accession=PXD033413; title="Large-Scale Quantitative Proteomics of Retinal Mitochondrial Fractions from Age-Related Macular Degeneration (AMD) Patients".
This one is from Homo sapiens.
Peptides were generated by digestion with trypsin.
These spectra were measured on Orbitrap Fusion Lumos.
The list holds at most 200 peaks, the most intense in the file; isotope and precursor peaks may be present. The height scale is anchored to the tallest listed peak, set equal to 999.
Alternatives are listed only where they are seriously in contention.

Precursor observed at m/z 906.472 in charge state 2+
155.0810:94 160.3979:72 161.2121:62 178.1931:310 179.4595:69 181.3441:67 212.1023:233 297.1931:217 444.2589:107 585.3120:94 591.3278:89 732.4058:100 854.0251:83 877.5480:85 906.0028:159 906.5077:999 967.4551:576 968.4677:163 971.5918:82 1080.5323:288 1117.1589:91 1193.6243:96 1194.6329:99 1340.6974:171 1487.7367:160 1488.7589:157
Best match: GPGLFFILPC(cam)TDSFIK [good, 90%]
Modified residues: carbamidomethylation on C10
Calculated mass: 1810.9328 Da
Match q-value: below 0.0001
Neutral mass: 1810.929 Da
Order not fixed by the main ion series: G1-P2, P9-K16
Peak identities: 155.08 is b2+, 212.10 is b3+, 732.41 is b7+, 967.46 is y8+, 1080.53 is y9+, 1193.62 is y10+, 1194.63 is y10+ 13C, 1340.70 is y11+, 1487.74 is y12+